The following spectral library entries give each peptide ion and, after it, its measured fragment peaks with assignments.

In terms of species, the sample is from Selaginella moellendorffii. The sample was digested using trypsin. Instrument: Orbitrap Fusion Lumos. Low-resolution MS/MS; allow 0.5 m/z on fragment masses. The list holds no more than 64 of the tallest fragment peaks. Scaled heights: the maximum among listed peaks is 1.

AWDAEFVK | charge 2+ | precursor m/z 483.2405
• 169.2:0.01
• 170.2:0.01
• 187.1:0.07
• 213.2:0.01
• 230.2:0.06 a_2
• 258.2:0.22 b_2
• 259.2:0.03
• 373.2:0.07 b_3
• 392.8:0.02
• 393.4:0.02 y_3
• 439.5:0.01
• 444.3:0.01
• 447.9:0.08 y_7++
• 468.6:0.01
• 470.7:0.02
• 471.5:0.02
• 473.6:0.03
• 474.5:0.07 prec-H2O++
• 522.4:0.03 y_4
• 548.2:0.02
• 573.4:0.01
• 593.5:0.12 y_5
• 594.5:0.04 y_5 isotope
• 608.6:0.02
• 609.5:0.02
• 610.5:0.02
• 621.7:0.12
• 622.6:0.03
• 630.8:0.01
• 631.5:0.01
• 707.8:0.01
• 708.5:1.00 y_6
• 709.5:0.33 y_6 isotope
• 710.5:0.02
• 720.5:0.01
• 722.6:0.02
• 723.6:0.01
• 752.6:0.01
• 793.6:0.02
• 794.6:0.01
• 819.5:0.06 b_7
• 820.5:0.02 b_7 isotope
• 850.7:0.01
• 894.7:0.01
Estimated probability: 99%

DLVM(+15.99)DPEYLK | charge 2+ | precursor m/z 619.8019
• 328.2:0.06 b_3
• 403.3:0.10
• 410.0:0.06
• 475.4:0.07 b_4
• 480.0:0.06
• 484.3:0.08
• 493.7:0.05
• 502.1:0.09
• 506.0:0.41 y_8++
• 510.7:0.06
• 526.6:0.09
• 527.6:0.12
• 528.5:0.06
• 533.6:0.22
• 534.3:0.09
• 558.5:0.12
• 581.6:0.08
• 584.4:0.06
• 586.7:0.06
• 589.2:0.08
• 590.3:0.08
• 593.1:0.06
• 599.5:0.06
• 601.8:0.32
• 602.5:0.19
• 607.8:0.21
• 608.8:0.08
• 610.2:0.24
• 611.1:1.00 prec-H2O++
• 649.5:0.09 y_5
• 678.3:0.26
• 679.2:0.10
• 684.8:0.05
• 694.3:0.09
• 706.7:0.34
• 707.7:0.10
• 711.6:0.06
• 742.7:0.07
• 748.6:0.05
• 751.3:0.05
• 756.6:0.07
• 764.5:0.20 y_6
• 765.5:0.09 y_6 isotope
• 799.9:0.13
• 800.8:0.07
• 814.9:0.06
• 818.6:0.45
• 819.6:0.15
• 836.7:0.09
• 837.8:0.09
• 911.6:0.37 y_7
• 912.6:0.12 y_7 isotope
• 919.7:0.09
• 940.6:0.07
• 949.7:0.07
• 950.8:0.05
• 979.6:0.06 b_8
• 1010.7:0.18 y_8
• 1011.8:0.07 y_8 isotope
• 1020.8:0.15
• 1052.8:0.07
• 1053.8:0.08
• 1054.8:0.09
• 1092.7:0.08 b_9
Estimated probability: 99%